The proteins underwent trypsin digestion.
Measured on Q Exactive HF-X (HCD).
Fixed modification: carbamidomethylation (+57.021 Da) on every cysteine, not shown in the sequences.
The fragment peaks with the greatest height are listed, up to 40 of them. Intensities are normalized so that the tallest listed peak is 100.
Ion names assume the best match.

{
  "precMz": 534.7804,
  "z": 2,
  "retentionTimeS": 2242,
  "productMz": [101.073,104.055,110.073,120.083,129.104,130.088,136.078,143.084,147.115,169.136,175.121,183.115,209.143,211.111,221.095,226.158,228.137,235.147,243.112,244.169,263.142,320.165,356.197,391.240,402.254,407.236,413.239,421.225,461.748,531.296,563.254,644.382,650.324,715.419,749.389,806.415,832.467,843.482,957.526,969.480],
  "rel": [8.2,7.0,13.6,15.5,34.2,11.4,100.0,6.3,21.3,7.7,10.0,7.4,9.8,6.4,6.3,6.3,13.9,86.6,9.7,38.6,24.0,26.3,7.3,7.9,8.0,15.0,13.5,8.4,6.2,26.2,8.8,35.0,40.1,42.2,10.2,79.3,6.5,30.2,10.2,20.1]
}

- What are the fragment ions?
  147.115: y1 +K, 244.169: y2 +P, 407.236: y3 +Y, 650.324: y6 +GAD, 749.389: y7 +V, 806.415: y8 +G, 969.480: y9 +Y, 263.142: b2 +VY, 320.165: b3 +G, 129.104: y1-H2O, 130.088: y1-NH3, 226.158: y2-H2O, 235.147: a2, 221.095: YG internal, 228.137: VGA internal, 136.078: immonium Y

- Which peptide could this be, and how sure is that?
  1) VYGVGADYPK (99%)